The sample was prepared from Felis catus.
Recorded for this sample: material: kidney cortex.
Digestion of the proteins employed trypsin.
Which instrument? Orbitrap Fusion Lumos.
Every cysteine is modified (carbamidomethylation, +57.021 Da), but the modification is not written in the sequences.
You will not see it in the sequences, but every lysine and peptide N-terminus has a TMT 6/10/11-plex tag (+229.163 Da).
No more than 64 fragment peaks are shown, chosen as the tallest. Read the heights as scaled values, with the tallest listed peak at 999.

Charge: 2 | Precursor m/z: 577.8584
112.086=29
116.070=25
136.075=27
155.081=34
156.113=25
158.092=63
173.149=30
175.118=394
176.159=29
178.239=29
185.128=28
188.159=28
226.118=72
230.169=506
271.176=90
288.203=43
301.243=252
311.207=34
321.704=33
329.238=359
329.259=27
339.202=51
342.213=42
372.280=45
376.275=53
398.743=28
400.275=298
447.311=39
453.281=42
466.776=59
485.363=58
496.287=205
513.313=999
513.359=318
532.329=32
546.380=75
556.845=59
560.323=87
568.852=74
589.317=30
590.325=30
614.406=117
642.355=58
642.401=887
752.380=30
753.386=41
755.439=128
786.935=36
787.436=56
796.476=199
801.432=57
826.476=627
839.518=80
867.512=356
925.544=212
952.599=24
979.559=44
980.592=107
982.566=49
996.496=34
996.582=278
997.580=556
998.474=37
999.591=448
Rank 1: VAIEPGALR
Conf.: secure, 99%
Mods: only the fixed ones
Calculated mass: 1153.7022 Da
Mass error: +0.0 ppm
Matched intensity: 71%
Cleavages seen: 7 of 8
Order not fixed by the main ion series: P5-G6
Annotation:
112.086=29 = imm R-NH3
116.070=25 = unknown
136.075=27 = unknown
155.081=34 = PG internal
156.113=25 = unknown
158.092=63 = y1-NH3
173.149=30 = unknown
175.118=394 = y1
176.159=29 = unknown
178.239=29 = unknown
185.128=28 = AI internal
188.159=28 = unknown
226.118=72 = PGA internal
230.169=506 = whole tag
271.176=90 = y2-NH3
288.203=43 = y2
301.243=252 = a1
311.207=34 = unknown
321.704=33 = unknown
329.238=359 = b1
329.259=27 = unknown
339.202=51 = PGAL internal
342.213=42 = y3-NH3
372.280=45 = a2
376.275=53 = unknown
398.743=28 = unknown
400.275=298 = b2
447.311=39 = unknown
453.281=42 = unknown
466.776=59 = unknown
485.363=58 = a3
496.287=205 = y5-NH3
513.313=999 = y5
513.359=318 = b3
532.329=32 = unknown
546.380=75 = unknown
556.845=59 = unknown
560.323=87 = unknown
568.852=74 = p-H2O++
589.317=30 = unknown
590.325=30 = unknown
614.406=117 = a4
642.355=58 = y6
642.401=887 = b4
752.380=30 = unknown
753.386=41 = unknown
755.439=128 = y7
786.935=36 = unknown
787.436=56 = unknown
796.476=199 = b6
801.432=57 = unknown
826.476=627 = y8
839.518=80 = a7
867.512=356 = b7
925.544=212 = unknown
952.599=24 = a8
979.559=44 = unknown
980.592=107 = b8
982.566=49 = unknown
996.496=34 = unknown
996.582=278 = unknown
997.580=556 = unknown
998.474=37 = unknown
999.591=448 = unknown